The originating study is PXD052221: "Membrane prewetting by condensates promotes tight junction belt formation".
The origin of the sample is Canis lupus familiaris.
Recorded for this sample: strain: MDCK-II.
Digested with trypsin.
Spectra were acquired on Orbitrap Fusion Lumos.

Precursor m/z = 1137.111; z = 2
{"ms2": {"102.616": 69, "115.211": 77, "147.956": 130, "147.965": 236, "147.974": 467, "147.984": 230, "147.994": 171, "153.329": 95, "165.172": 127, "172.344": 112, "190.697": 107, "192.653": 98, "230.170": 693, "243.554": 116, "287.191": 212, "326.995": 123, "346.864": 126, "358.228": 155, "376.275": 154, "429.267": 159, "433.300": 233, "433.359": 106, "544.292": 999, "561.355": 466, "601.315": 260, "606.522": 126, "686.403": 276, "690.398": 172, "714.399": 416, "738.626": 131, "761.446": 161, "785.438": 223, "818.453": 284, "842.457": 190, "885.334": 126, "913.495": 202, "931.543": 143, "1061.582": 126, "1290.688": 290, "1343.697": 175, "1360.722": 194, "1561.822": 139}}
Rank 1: [TMT6plex]-GAADGLAGAAGATELGAEGAGK[TMT6plex], probability 0.99
Modifications: a TMT 6/10/11-plex tag on the N-terminus and a TMT 6/10/11-plex tag on K22
Chemical formula: C90[13C]8H163N25[15N]2O34
Matched intensity: 62%
Cleavages seen: 15 of 21
Species: Canis lupus
Neutral mass: 2272.207 Da
Residues the ladder does not order: A10-E14, G16-A17, G19-A20
Peaks accounted for:
  230.170 whole tag
  287.191 b1+
  358.228 b2+
  376.275 y1+
  429.267 b3+
  433.300 y2+
  544.292 b4+
  561.355 y4+
  601.315 b5+
  686.403 a6+
  690.398 y5+
  714.399 b6+
  785.438 b7+
  818.453 y7+
  842.457 b8+
  913.495 b9+
  931.543 y8+
  1343.697 y13-NH3+
  1360.722 y13+